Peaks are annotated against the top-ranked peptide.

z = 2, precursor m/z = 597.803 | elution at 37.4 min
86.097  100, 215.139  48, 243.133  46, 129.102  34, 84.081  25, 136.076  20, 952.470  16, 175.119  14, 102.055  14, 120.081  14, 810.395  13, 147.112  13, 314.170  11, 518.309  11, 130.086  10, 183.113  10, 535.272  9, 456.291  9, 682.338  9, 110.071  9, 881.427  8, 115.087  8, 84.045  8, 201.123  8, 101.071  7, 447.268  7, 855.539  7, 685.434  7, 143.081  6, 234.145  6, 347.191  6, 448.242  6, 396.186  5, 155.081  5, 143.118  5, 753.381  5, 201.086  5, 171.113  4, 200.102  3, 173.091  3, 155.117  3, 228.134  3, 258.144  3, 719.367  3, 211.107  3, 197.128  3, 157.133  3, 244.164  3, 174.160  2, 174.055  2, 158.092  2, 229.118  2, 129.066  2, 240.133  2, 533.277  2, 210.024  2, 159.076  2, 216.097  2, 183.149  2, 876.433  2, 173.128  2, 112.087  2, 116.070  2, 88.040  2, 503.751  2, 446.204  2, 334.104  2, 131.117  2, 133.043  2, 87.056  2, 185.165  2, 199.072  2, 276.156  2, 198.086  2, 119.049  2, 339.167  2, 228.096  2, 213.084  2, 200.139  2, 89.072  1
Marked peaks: 147.11 -> y1 +K, 276.16 -> y2 +E, 347.19 -> y3 +A, 448.24 -> y4 +T, 535.27 -> y5 +S, 682.34 -> y6 +F, 753.38 -> y7 +A, 810.40 -> y8 +G, 881.43 -> y9 +A, 952.47 -> y10 +A, 243.13 -> b2 +LE, 314.17 -> b3 +A, 129.10 -> y1-H2O, 130.09 -> y1-NH3, 258.14 -> y2-H2O, 215.14 -> a2, 101.07 -> AG-CO internal, 115.09 -> AA-CO internal, 129.07 -> AG internal, 143.08 -> AA internal, 155.08 -> TA-H2O internal, 173.09 -> TA internal, 200.10 -> AAG internal, 201.09 -> EA internal, 84.05 -> imm. E-H2O, 84.08 -> imm. K-NH3, 86.10 -> imm. L/I, 102.06 -> imm. E, 120.08 -> imm. F
Peptide call: LEAAGAFSTAEK
ID confidence: 0.99
Close rivals: -
PTMs: none
Elemental formula: C52H83N13O19
Calculated monoisotopic mass: 1193.5928 Da
Matched intensity: 69%
Backbone bonds with an ion: 10 of 11
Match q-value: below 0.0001
Protein match: Ribophorin-2 (PANT1444_LOCUS10007, A0A7S0HKP1)
Position in protein: 100-111
Organism: Phaeocystis antarctica
Measured neutral mass: 1193.591 Da

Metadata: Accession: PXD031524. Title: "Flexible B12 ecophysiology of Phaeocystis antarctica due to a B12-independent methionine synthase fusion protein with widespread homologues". Organism(s): Phaeocystis antarctica. Digested with trypsin. Spectra were acquired on Q Exactive.